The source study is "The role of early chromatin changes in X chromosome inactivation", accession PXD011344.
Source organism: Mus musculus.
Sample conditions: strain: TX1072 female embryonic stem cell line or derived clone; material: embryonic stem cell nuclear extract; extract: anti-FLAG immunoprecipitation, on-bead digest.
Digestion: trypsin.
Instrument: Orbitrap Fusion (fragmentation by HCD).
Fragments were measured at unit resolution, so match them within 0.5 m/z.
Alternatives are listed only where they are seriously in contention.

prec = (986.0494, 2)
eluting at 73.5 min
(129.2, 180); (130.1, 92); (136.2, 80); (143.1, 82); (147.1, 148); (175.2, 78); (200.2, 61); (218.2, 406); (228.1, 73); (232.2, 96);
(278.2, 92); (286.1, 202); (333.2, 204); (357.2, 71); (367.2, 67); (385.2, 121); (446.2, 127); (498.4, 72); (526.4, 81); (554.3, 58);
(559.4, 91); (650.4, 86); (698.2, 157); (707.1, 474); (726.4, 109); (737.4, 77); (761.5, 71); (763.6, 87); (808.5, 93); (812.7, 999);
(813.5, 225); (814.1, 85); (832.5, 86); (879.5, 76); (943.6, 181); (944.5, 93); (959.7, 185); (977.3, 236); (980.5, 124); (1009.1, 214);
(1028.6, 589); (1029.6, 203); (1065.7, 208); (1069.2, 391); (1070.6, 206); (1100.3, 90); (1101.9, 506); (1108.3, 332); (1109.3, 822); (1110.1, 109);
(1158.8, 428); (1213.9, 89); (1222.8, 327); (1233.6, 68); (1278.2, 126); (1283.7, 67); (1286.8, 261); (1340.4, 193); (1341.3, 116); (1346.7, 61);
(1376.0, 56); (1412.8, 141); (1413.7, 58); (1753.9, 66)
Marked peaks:
y1: 147.1
y2: 218.2
y3: 333.2
y4: 446.2
y5: 559.4
y9: 943.6
y16++: 812.7
b7: 761.5
b8: 832.5
b10: 1028.6
b13: 1283.7
b14: 1412.8
b14++: 707.1
b15++: 763.6
y1-H2O: 129.2
y2-H2O: 200.2
b11-H2O++: 554.3
precursor-H2O++: 977.3
y9 M+1: 944.5
b10 M+1: 1029.6
b14 M+1: 1413.7
What it could be:
1. LSFSGLRAPVPASELLDAK 99%
Mods: none | Elemental formula: C89H147N23O27 | Calculated monoisotopic mass: 1970.0837 Da | Mass error: +0.3 ppm | Share of listed intensity explained: 39% | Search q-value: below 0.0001 | Protein match: Plectin (Plec, Q9QXS1) | Residues: 3447-3465 | Organism: Mus musculus | Observed mass: 1970.084 Da | Residues the ladder does not order: L1-F3, S4-R7, P9-V10, P11-S13